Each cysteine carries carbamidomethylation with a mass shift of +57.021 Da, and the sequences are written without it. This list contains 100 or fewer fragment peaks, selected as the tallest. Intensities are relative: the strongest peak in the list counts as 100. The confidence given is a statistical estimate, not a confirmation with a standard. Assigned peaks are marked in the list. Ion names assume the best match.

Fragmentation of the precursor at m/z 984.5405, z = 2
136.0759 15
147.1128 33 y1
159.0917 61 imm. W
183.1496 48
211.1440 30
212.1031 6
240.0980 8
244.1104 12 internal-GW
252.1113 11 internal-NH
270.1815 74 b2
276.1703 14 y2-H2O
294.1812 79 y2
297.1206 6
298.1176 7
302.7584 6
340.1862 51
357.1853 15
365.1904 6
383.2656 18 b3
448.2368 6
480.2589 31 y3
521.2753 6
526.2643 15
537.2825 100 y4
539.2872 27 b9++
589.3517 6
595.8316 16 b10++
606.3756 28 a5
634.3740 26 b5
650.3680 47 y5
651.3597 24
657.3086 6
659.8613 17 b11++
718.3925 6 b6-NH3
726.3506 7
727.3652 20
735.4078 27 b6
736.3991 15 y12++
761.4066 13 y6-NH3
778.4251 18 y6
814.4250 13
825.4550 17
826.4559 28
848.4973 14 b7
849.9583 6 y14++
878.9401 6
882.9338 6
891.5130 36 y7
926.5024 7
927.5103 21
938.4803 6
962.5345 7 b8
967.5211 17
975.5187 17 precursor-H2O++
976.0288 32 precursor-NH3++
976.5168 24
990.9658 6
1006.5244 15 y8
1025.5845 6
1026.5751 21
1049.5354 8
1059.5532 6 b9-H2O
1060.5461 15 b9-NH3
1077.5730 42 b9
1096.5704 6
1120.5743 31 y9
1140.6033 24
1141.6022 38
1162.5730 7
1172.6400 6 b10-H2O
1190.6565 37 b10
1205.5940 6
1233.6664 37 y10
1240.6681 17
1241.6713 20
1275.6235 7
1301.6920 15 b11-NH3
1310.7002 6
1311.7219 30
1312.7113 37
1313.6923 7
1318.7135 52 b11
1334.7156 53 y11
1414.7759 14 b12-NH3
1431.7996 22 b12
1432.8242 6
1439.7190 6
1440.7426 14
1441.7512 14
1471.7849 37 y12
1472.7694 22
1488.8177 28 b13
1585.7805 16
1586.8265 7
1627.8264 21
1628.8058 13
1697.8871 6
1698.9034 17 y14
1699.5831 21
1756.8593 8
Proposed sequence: IK(fo)LNHTLNDLQIGWFK
Confidence: 0.75
Other possibilities: (fo)-IKLNHTLNDLQIGWFK (0.10)
Taxon: Drosophila melanogaster
Neutral mass: 1967.066 Da

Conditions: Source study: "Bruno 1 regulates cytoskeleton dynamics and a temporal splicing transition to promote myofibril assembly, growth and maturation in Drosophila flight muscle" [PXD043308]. The sample was prepared from Drosophila melanogaster. The proteins had been digested by trypsin. Instrument used: Q Exactive HF. Fragmentation used: HCD.